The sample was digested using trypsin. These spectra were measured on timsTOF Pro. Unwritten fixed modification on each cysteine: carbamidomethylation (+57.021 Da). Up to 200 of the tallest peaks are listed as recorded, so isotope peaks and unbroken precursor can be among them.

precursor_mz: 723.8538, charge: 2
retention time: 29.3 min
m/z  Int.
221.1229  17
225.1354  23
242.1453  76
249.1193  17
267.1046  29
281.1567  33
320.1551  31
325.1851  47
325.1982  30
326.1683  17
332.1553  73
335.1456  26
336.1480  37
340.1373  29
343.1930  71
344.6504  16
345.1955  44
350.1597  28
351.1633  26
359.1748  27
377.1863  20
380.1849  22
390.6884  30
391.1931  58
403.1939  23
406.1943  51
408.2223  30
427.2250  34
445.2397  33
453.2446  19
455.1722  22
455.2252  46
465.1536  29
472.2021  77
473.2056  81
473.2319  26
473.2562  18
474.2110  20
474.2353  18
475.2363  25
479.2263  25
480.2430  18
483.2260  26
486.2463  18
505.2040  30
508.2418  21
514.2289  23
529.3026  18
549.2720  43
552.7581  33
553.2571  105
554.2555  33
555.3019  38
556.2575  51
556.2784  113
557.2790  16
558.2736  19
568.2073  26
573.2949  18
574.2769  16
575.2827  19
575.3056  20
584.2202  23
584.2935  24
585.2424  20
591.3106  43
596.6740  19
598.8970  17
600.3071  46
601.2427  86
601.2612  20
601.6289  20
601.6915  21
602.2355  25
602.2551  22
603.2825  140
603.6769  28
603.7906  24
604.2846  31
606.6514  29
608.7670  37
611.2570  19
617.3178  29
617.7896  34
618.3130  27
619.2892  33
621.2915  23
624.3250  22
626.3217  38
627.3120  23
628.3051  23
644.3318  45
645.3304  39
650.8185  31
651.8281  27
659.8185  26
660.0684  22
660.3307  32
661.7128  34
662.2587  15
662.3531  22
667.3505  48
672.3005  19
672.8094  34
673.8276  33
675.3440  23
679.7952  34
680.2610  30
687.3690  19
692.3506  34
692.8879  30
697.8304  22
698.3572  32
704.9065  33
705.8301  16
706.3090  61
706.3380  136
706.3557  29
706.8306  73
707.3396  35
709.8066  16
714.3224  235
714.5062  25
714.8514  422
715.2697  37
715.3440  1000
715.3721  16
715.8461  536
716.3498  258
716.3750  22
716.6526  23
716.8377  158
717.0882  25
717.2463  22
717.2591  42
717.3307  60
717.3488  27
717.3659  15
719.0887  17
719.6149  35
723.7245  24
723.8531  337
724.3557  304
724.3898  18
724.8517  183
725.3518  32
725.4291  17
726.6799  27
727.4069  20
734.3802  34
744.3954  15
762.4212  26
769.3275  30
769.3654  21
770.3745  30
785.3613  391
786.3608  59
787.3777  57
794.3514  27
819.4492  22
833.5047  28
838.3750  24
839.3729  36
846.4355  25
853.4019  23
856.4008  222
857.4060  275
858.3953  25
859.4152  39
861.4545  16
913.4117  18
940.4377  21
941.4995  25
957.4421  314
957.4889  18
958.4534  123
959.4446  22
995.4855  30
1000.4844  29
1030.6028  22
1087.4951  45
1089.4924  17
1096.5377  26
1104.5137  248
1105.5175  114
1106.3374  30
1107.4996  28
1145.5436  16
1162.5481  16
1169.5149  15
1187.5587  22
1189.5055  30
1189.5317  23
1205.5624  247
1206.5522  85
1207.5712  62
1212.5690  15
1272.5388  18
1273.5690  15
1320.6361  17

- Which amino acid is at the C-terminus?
  R = arginine.

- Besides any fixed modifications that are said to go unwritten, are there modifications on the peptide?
  No, there is none to report.

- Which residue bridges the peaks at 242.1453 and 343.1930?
  The difference is 101.0477, which corresponds to threonine (T), residue mass 101.0477.

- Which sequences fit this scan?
  * QLTFTAALEHCR	firm

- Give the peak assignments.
  335.1456 [y(2)], 472.2021 [y(3)], 601.2427 [y(4)], 714.3224 [y(5)], 785.3613 [y(6)], 856.4008 [y(7)], 957.4421 [y(8)], 479.2263 [y(8)++], 1104.5137 [y(9)], 552.7581 [y(9)++], 1205.5624 [y(10)], 603.2825 [y(10)++], 659.8185 [y(11)++], 242.1453 [b(2)], 343.1930 [b(3)], 591.3106 [b(5)], 455.1722 [y(3)-NH3], 584.2202 [y(4)-NH3], 839.3729 [y(7)-NH3], 1087.4951 [y(9)-NH3], 1187.5587 [y(10)-H2O], 650.8185 [y(11)-H2O++], 325.1851 [b(3)-H2O], 326.1683 [b(3)-NH3], 473.2319 [b(4)-NH3], 573.2949 [b(5)-H2O], 574.2769 [b(5)-NH3], 644.3318 [b(6)-H2O], 715.3721 [b(7)-H2O], 957.4889 [b(9)-H2O], 714.8514 [parent-H2O++], 715.3440 [parent-NH3++], 723.8531 [parent++], 249.1193 [TF internal], 267.1046 [EH internal], 320.1551 [FTA internal], 380.1849 [LEH internal], 391.1931 [FTAA internal], 715.8461 [parent-NH3++ M+1], 716.3498 [parent-NH3++ M+2], 724.3557 [parent++ M+1], 724.8517 [parent++ M+2], 725.3518 [parent++ M+3], 786.3608 [y(6) M+1], 958.4534 [y(8) M+1], 1105.5175 [y(9) M+1]